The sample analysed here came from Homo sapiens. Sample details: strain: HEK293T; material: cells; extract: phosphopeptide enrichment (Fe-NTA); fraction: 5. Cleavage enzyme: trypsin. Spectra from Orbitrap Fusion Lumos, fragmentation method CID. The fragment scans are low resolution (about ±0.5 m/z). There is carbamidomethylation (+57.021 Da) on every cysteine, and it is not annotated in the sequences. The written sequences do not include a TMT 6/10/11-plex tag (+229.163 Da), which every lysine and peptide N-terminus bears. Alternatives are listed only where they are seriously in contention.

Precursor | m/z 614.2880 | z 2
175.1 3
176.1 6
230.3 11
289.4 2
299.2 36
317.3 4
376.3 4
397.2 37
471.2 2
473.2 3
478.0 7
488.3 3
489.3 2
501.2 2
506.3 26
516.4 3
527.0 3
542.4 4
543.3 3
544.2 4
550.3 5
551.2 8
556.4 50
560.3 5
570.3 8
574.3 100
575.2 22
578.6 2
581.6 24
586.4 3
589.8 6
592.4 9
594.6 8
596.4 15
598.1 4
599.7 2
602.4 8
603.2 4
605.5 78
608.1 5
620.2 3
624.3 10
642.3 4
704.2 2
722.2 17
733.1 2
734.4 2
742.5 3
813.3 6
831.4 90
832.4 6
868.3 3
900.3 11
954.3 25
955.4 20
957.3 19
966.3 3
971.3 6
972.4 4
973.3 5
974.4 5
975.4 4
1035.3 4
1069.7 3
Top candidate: S[Phospho]PNNPFSR
How sure: confident, 99%
Formula: C47[13C]4H80N14[15N]O18P
Matched intensity: 38%
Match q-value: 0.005
Species: Homo sapiens
Measured neutral mass: 1226.561 Da
Ions assigned:
175.1 3 y1
176.1 6 n/a
230.3 11 n/a
289.4 2 n/a
299.2 36 n/a
317.3 4 n/a
376.3 4 n/a
397.2 37 b1
471.2 2 n/a
473.2 3 n/a
478.0 7 n/a
488.3 3 y4-18
489.3 2 n/a
501.2 2 n/a
506.3 26 y4
516.4 3 n/a
527.0 3 n/a
542.4 4 n/a
543.3 3 n/a
544.2 4 n/a
550.3 5 n/a
551.2 8 n/a
556.4 50 n/a
560.3 5 n/a
570.3 8 n/a
574.3 100 n/a
575.2 22 n/a
578.6 2 n/a
581.6 24 n/a
586.4 3 n/a
589.8 6 n/a
592.4 9 n/a
594.6 8 n/a
596.4 15 n/a
598.1 4 n/a
599.7 2 n/a
602.4 8 y5-18
603.2 4 n/a
605.5 78 p-18^2
608.1 5 b3
620.2 3 y5
624.3 10 b4-98
642.3 4 n/a
704.2 2 b4-18
722.2 17 b4
733.1 2 n/a
734.4 2 y6
742.5 3 n/a
813.3 6 n/a
831.4 90 y7
832.4 6 y7 M+1
868.3 3 b6-98
900.3 11 n/a
954.3 25 n/a
955.4 20 n/a
957.3 19 n/a
966.3 3 b6
971.3 6 n/a
972.4 4 n/a
973.3 5 n/a
974.4 5 n/a
975.4 4 n/a
1035.3 4 n/a
1069.7 3 n/a